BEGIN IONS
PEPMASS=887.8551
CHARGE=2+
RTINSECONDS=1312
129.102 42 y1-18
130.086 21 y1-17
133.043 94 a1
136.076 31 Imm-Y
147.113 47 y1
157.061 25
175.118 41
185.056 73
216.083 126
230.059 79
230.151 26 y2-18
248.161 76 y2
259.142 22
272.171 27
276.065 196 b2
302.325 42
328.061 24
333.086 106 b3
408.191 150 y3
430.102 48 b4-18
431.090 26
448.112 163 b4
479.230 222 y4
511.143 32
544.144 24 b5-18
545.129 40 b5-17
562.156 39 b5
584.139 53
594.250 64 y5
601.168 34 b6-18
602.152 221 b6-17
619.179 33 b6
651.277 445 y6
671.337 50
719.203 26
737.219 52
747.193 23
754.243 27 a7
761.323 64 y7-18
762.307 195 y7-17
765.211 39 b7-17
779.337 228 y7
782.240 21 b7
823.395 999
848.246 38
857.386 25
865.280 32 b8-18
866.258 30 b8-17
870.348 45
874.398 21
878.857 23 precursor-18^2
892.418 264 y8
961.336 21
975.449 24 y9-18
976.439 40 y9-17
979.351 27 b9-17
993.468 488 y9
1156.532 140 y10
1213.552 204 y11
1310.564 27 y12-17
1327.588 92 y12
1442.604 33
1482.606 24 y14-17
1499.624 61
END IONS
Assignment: C(+57.02)DGDNGYTLQGDAC(+57.02)TK
Probability correct: 99%
Modifications: carbamidomethylation on C1 and carbamidomethylation on C14; Molecular formula: C69H107N21O30S2; Calculated mass: 1773.6934 Da; Intensity explained: 68%; Cleavages seen: 14 of 15; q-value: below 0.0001

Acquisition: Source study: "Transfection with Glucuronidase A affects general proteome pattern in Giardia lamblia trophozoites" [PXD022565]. Sample source (organism): Giardia duodenalis assemblage B. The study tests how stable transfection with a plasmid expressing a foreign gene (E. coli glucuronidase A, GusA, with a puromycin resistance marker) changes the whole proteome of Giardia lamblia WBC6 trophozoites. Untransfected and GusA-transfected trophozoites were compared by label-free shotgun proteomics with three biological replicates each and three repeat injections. Sample conditions: strain: WBC6; material: trophozoites; genotype: wild type (untransfected); medium: modified TYI-S-33. Protease: trypsin. Tandem mass spectra were obtained on Q Exactive HF by means of HCD fragmentation.